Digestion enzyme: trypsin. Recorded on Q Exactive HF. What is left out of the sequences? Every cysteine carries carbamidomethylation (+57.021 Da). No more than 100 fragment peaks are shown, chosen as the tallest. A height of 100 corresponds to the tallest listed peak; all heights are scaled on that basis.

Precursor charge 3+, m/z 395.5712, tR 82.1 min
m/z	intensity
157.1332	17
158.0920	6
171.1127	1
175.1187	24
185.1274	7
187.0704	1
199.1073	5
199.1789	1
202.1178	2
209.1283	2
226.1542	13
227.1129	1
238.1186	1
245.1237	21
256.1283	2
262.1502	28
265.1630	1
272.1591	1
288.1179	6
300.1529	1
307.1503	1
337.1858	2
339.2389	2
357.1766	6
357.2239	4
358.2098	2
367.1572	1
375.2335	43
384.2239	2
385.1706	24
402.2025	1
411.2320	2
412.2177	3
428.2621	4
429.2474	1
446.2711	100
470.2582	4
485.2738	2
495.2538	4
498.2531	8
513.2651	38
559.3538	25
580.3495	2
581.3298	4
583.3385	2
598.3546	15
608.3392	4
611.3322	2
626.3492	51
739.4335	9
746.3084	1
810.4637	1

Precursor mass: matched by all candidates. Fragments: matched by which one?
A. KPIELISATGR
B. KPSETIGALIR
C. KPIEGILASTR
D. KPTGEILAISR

D, peptide KPTGEILAISR.

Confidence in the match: 99%
Assigned peaks: int. LA-CO at 157.13, y1-NH3 at 158.09, int. PT-CO at 171.11, y1 at 175.12, int. LA at 185.13, int. GE at 187.07, int. PT at 199.11, b2-NH3 at 209.13, b2 at 226.15, int. PTG-H2O at 238.12, y2-NH3 at 245.12, int. PTG at 256.13, y2 at 262.15, int. AIS at 272.16, int. TGE at 288.12, int. GEI at 300.15, y3-H2O at 357.22, y3-NH3 at 358.21, y3 at 375.23, b4 at 384.22, int. PTGE at 385.17, y4-H2O at 428.26, y4-NH3 at 429.25, y4 at 446.27, a5 at 485.27, b5-H2O at 495.25, int. PTGEI at 498.25, b5 at 513.27, y5 at 559.35, a6 at 598.35, b6-H2O at 608.34, b6 at 626.35, b7 at 739.43, b8 at 810.46